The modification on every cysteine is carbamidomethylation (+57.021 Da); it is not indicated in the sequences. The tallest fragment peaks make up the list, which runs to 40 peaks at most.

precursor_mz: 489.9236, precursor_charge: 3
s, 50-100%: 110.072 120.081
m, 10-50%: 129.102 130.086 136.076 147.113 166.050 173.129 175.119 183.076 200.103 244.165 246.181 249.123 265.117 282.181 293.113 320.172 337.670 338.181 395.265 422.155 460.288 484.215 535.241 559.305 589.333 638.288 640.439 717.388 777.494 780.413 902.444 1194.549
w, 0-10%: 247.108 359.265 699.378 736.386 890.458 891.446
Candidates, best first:
1. DRPDPGLQEATIR (confident, 99%)
Mods: none
Error: +0.8 ppm
Matched intensity: 15%
Bond coverage: 6 of 12
Protein match: Uncharacterized protein LOC118279006 (LOC118279006, A0A9R0F3W3)
Precursor neutral mass: 1466.749 Da
Residues whose order the peaks leave open: D1-D4, P5-G6, A10-I12
Matched peaks: 175.119: y1, 460.288: y4, 589.333: y5, 717.388: y6, 484.215: b4, 638.288: b6, 699.378: y6-H2O

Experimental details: Organisms in this study: Spodoptera frugiperda and Trichoplusia ni. Sample conditions: strain: Sf21; material: cells; extract: tryptic peptides, high pH reversed-phase prefractionated; method: MaxQuant Andromeda peak list, HCD FTMS. Enzyme: trypsin. Charge deconvolution was applied to those fragments whose charge was readable.